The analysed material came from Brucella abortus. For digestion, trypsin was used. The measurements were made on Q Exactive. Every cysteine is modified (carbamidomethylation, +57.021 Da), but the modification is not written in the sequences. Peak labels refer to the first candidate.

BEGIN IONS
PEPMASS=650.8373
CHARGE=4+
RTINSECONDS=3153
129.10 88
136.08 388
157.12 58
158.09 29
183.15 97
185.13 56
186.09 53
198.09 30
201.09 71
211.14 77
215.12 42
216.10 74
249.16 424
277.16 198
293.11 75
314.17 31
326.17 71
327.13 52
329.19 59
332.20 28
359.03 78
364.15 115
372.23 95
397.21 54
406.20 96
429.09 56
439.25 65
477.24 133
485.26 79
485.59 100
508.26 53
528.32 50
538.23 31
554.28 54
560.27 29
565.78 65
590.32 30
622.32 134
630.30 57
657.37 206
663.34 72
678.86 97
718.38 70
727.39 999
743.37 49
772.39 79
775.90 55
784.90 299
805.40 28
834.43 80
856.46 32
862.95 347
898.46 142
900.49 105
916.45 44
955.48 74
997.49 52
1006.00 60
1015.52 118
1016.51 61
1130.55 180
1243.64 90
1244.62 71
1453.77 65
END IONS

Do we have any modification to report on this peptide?
Negative.

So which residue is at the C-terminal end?
Lysine, i.e. K.

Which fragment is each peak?
372.23 = y4, 528.32 = y5 +R, 657.37 = y6 +E, 329.19 = y6^2, 772.39 = y7 +D, 900.49 = y8 +K, 1015.52 = y9 +D, 508.26 = y9^2, 1130.55 = y10 +D, 565.78 = y10^2, 1243.64 = y11 +L, 622.32 = y11^2, 678.86 = y12^2 +L, 1453.77 = y13 +P, 727.39 = y13^2, 485.26 = y13^3, 784.90 = y14^2 +D, 834.43 = y15^2 +V, 862.95 = y16^2 +G, 898.46 = y17^2 +A, 955.48 = y18^2 +N, 1006.00 = y19^2 +T, 277.16 = b2 +LY, 406.20 = b3 +E, 477.24 = b4 +A, 590.32 = b5 +L, 805.40 = b7 +TN, 1244.62 = b12, 129.10 = y1-H2O, 997.49 = y9-H2O, 718.38 = y13-H2O^2, 775.90 = y14-H2O^2, 916.45 = b9-NH3, 249.16 = a2, 158.09 = int. NA-CO, 183.15 = int. PL-CO, 185.13 = int. AL, 186.09 = int. NA, 198.09 = int. TN-H2O, 201.09 = int. EA, 211.14 = int. PL, 216.10 = int. TN, 293.11 = int. YE, 314.17 = int. EAL, 326.17 = int. DPL, 364.15 = int. YEA, 439.25 = int. DPLL, 554.28 = int. PLLDD, 136.08 = immonium Y, 485.59 = y13^3+i

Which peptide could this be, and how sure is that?
LYEALTNAGVDPLLDDKDERPGAK (99%)

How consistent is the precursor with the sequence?
Calculated m/z: 650.8355; error: +2.7 ppm.

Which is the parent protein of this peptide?
Proline--tRNA ligase (proS, Q57DT1), residues 368 to 391.